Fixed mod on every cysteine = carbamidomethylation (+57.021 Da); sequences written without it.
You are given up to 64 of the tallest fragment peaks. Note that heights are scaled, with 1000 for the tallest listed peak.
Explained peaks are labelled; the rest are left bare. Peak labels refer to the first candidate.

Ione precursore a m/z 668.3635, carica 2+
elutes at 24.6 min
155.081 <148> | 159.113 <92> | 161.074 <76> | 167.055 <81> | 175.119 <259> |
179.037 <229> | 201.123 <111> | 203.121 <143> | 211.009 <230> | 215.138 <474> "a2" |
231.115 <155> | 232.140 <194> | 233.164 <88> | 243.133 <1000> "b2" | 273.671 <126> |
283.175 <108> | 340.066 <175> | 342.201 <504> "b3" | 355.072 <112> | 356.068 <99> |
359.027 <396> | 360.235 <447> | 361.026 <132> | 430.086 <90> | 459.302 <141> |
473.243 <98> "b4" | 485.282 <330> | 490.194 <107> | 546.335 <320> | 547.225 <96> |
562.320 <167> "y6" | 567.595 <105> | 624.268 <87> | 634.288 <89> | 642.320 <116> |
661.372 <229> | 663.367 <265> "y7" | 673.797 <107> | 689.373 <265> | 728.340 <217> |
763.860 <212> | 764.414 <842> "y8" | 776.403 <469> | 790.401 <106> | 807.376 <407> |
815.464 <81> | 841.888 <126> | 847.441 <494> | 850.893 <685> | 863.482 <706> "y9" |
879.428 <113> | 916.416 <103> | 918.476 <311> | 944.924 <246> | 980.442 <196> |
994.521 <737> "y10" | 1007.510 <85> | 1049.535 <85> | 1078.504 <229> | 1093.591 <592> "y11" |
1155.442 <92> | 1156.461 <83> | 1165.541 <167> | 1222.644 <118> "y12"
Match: IEVMVTTGGTSLK (prob. 99%)
Mods: none
Elemental formula: C57H102N14O20S
Monoisotopic mass: 1334.7116 Da
Precursor mass error: +0.7 ppm
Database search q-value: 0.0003
Measured neutral mass: 1334.712 Da

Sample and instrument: The biological source of the sample is Nicotiana benthamiana. Sample details: material: leaf; treatment: vehicle (DMSO). The digestion used trypsin. Instrument: Q Exactive, HCD.